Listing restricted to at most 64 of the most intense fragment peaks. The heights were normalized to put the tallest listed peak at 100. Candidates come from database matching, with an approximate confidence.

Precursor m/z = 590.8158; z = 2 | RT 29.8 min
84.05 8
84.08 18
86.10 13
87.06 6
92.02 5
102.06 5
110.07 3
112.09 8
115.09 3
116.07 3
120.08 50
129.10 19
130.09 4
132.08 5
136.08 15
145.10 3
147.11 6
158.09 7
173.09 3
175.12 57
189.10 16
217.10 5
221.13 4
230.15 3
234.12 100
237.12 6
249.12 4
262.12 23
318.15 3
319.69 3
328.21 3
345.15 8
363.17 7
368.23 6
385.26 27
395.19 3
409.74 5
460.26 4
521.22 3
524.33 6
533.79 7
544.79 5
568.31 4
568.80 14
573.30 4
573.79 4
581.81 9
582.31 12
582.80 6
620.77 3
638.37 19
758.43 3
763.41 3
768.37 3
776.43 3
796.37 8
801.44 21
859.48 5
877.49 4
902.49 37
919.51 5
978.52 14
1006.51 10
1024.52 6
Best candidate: (cam)-GFTYNRPLR
Confidence: very likely, 90%
Lower-ranked matches: none close
Molecular formula: C53H81N17O14 | Monoisotopic mass: 1179.6149 Da | Precursor mass error: +1.8 ppm | Share of listed intensity explained: 73% | Stretches of unproven order: N5-R6, P7-L8
Fragment assignments: 175.12 y1, 385.26 y3, 328.21 y5²⁺, 409.74 y6²⁺, 919.51 y7, 460.26 y7²⁺, 533.79 y8²⁺, 262.12 b2, 363.17 b3, 796.37 b6, 1006.51 b8, 158.09 y1-NH3, 368.23 y3-NH3, 524.33 y4-NH3, 638.37 y5-NH3, 319.69 y5-NH3²⁺, 801.44 y6-NH3, 902.49 y7-NH3, 345.15 b3-H2O, 87.06 a1, 234.12 a2, 978.52 a8, 581.81 p-H2O²⁺, 221.13 int. FT-CO, 249.12 int. FT, 86.10 imm L/I, 112.09 imm R-NH3, 120.08 imm F, 136.08 imm Y, 582.31 p-H2O²⁺ isotope

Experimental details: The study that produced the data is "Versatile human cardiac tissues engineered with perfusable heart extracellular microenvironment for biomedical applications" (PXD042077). Organism(s): Sus scrofa domesticus. Sample conditions: material: decellularized heart extracellular matrix hydrogel. Enzyme: trypsin. The instrument in this experiment was Q Exactive HF; ions were fragmented by HCD.